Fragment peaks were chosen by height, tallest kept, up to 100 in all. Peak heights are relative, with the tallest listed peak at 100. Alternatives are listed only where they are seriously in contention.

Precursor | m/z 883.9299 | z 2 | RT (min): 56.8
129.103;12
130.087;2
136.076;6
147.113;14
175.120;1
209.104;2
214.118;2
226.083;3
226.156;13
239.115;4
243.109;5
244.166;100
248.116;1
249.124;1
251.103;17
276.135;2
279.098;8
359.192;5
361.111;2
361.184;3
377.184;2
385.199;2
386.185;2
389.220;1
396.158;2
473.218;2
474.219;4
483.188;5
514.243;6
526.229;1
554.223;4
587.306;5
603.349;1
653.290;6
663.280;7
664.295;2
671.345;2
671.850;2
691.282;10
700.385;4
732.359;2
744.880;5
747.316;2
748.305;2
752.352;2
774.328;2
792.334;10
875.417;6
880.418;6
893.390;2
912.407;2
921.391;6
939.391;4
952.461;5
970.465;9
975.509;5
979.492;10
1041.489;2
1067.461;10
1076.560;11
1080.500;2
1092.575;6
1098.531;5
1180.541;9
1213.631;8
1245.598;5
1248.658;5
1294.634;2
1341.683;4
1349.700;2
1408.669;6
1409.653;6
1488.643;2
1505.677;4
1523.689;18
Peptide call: DYFGAHTFQLLDDPK
Certainty: 0.99
Molecular formula: C82H115N19O25
Error: +8.0 ppm
Explained intensity: 75%
Bonds covered: 13 of 14
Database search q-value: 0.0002
From protein: 6-phosphogluconate dehydrogenase, decarboxylating (gnd, Q8TA03)
Location: 457-471
Measured neutral mass: 1765.845 Da
Peak identities: y(1) (147.113), y(2) (244.166), y(3) (359.192), y(4) (474.219), y(5) (587.306), y(6) (700.385), y(8) (975.509), y(9) (1076.560), y(10) (1213.631), y(12) (1341.683), y(12)++ (671.345), y(13)++ (744.880), b(2) (279.098), b(4) (483.188), b(5) (554.223), b(6) (691.282), b(7) (792.334), b(8) (939.391), b(9) (1067.461), b(10) (1180.541), b(12) (1408.669), b(13) (1523.689), y(1)-H2O (129.103), y(1)-NH3 (130.087), y(2)-H2O (226.156), b(7)-H2O (774.328), b(8)-H2O (921.391), b(13)-H2O (1505.677), a(2) (251.103), a(5) (526.229), prec-NH3++ (875.417), AH internal (209.104), HT internal (239.115), TF internal (249.124), FQ internal (276.135), TFQ internal (377.184), HTF internal (386.185), FQL internal (389.220), HTFQ internal (514.243), imm Y (136.076), y(12)++ iso1 (671.850)

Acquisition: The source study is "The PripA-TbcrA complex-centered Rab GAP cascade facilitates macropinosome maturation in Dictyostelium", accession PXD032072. The sample was obtained from Dictyostelium discoideum. Proteins were proteolysed with trypsin. Spectra from Q Exactive, fragmentation method HCD.